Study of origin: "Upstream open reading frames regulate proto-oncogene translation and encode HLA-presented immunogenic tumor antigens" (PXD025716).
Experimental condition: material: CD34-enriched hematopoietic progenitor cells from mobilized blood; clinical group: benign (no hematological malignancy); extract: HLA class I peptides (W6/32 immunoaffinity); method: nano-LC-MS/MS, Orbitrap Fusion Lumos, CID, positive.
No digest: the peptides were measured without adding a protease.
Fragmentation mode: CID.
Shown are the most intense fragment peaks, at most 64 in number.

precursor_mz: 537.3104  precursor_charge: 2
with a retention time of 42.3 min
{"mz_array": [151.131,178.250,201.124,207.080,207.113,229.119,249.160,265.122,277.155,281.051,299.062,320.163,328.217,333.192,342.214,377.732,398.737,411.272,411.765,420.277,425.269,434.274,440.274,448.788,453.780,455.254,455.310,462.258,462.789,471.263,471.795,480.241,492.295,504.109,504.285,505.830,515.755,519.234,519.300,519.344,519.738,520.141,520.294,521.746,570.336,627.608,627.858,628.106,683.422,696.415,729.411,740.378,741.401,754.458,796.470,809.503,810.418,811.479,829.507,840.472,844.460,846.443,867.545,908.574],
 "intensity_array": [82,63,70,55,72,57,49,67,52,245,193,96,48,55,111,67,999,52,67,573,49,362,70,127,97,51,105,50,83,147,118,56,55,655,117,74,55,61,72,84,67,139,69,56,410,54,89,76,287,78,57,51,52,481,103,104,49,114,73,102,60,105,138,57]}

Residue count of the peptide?
10 amino acid residues.

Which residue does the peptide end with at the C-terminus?
The residue is methionine (M).

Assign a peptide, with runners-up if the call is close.
GRLKDIALGM
Estimated confidence: very strong
Other contenders: none

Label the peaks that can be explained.
* 207.08 = y_2
* 320.16 = y_3
* 342.21 = b_6^2
* 377.73 = b_7^2
* 425.27 = b_8-H2O^2
* 434.27 = b_8^2
* 453.78 = b_9-H2O^2
* 455.31 = b_4
* 462.79 = b_9^2
* 504.29 = y_5
* 570.34 = b_5
* 683.42 = b_6
* 754.46 = b_7
* 867.55 = b_8

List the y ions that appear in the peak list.
y2, y3 and y5.